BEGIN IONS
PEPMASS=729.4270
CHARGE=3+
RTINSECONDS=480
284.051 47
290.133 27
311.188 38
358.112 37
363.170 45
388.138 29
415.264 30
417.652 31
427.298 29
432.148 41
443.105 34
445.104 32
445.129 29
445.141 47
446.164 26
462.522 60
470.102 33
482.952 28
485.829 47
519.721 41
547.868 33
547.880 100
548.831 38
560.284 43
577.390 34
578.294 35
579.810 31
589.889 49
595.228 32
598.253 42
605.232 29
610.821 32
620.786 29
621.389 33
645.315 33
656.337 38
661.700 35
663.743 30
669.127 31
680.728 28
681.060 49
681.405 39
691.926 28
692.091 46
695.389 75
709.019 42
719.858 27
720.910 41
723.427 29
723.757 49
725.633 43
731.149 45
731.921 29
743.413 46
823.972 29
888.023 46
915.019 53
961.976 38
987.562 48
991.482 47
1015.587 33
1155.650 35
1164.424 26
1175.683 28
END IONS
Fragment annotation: {"y8": 991.482, "y10(2+)": 610.821, "y14(2+)": 823.972, "y15(2+)": 888.023, "y17(2+)": 987.562, "b10(2+)": 547.880, "b11-17(2+)": 589.889, "parent-18(3+)": 723.427, "parent-17(3+)": 723.757}
Peptide call: LVAQKKLGKKTGEGFYKYK, probability 90%
Calculated monoisotopic mass: 2185.2623 Da
Precursor error: -1.4 ppm
Share of listed intensity explained: 18%
Cleavages seen: 6 of 18
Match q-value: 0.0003
Protein match: Hydroxyacyl-coenzyme A dehydrogenase, mitochondrial (Hadh, Q61425)
Position in protein: 296-314
Species: Mus musculus
Neutral mass: 2185.259 Da

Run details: The sample originates from Mus musculus. Sample conditions: material: kidney; extract: endogenous peptide extract. The experiment did not involve protease digestion of the sample. Instrument for these spectra: timsTOF HT.